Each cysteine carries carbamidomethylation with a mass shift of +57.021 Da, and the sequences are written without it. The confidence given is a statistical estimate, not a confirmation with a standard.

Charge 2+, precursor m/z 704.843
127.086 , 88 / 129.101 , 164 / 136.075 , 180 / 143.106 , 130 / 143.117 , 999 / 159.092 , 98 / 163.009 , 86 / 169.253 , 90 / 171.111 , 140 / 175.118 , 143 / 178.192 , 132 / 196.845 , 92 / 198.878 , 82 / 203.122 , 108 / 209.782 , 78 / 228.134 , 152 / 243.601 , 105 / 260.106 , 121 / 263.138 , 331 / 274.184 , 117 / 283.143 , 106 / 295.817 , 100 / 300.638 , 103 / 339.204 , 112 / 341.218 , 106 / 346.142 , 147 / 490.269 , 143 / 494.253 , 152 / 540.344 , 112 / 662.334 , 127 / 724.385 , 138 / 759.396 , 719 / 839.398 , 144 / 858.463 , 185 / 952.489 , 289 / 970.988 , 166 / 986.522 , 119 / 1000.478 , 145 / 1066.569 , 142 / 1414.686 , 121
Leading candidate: AMGYQVPPFGWR, 99%
Formula: C67H93N17O15S
Explained intensity: 23%
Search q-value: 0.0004
Protein match: Non-lysosomal glucosylceramidase (GBA2, Q9HCG7)
Measured neutral mass: 1407.671 Da
Annotated peaks: y6 759.396, y7 858.463, Y immonium 136.075, y1 175.118, b3 260.106, y8 986.522, W immonium 159.092

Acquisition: organism=Homo sapiens. Experimental condition: material: retinal pigment epithelium, organelle-enriched fraction; clinical group: no AMD (Minnesota Grading System stage 1). The protease used was trypsin. What were the spectra measured on? Orbitrap Fusion Lumos.